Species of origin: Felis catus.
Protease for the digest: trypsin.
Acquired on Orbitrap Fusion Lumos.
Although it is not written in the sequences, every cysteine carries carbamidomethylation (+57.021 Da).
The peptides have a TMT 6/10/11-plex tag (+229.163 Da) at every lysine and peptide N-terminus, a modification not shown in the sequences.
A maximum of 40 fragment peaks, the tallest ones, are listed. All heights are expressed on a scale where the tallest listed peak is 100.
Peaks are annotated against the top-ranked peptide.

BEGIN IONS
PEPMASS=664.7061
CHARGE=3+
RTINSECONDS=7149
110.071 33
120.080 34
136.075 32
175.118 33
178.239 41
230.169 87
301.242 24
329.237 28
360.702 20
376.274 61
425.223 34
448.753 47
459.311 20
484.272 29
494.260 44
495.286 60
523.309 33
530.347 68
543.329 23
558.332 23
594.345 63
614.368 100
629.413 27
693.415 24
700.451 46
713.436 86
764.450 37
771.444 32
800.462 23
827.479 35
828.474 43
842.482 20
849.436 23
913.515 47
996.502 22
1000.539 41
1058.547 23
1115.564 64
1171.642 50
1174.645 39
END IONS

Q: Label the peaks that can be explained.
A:
  230.169 intact tag
  301.242 a1
  329.237 b1
  376.274 y1
  459.311 y2-CH4SO
  523.309 y2
  530.347 y3-CH4SO
  543.329 b3
  594.345 y3
  614.368 b4
  629.413 y4-CH4SO
  693.415 y4
  700.451 y5-CH4SO
  713.436 b5
  764.450 y5
  827.479 b6
  1058.547 b8
  1115.564 b9

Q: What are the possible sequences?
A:
  VDVAVNCAGIAVAM(ox)K (very strong)
Likely interfering peptide: VAELEAALQR/2 at m/z 664.89, with y1 175.118, y5 558.332, b5 771.444, y7 800.462, b6 842.482, b7 913.515, y9 1000.539